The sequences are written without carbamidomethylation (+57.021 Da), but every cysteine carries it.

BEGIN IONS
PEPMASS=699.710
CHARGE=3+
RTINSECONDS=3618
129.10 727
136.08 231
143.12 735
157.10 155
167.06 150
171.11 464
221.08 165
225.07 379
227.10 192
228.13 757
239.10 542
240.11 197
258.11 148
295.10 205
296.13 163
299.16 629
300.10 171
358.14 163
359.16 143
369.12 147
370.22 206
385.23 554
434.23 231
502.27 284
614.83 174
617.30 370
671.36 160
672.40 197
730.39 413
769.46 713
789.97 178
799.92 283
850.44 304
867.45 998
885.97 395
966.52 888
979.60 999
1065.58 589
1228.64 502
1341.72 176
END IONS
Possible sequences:
1. GIGVATGEALYVVHLDAANAR [99%]
Modified residues: none
Bonds covered: 13 of 20
Observed mass: 2096.108 Da
Stretches of unproven order: G1-I2, G7-A9, A17-R21
Annotation:
mz,ion
502.27,y(5)
617.30,y(6)
730.39,y(7)
867.45,y(8)
434.23,y(8)^2+
966.52,y(9)
1065.58,y(10)
1228.64,y(11)
614.83,y(11)^2+
1341.72,y(12)
671.36,y(12)^2+
799.92,y(15)^2+
850.44,y(16)^2+
885.97,y(17)^2+
171.11,b(2)
228.13,b(3)
143.12,a(2)
129.10,int GV-CO
157.10,int GV
258.11,int GEA
359.16,int ATGE
136.08,imm Y

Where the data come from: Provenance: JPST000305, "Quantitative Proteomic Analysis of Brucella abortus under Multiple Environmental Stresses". The sample material stems from Brucella abortus. Brucella abortus was exposed for 3 h to seven single stresses (serum, nutrient starvation, acid/heat/salt/osmotic, peroxide/nitric oxide, oxygen deficiency, iron limitation, polymyxin B) and a combined multi-stress, then compared with a control grown in tryptic soy broth. Label-free proteomics quantified the proteome changes, with two biological and two technical replicates per condition. Sample details: strain: 104-M; material: cells. The peptides come from proteins digested with trypsin. The mass spectrometer was Q Exactive.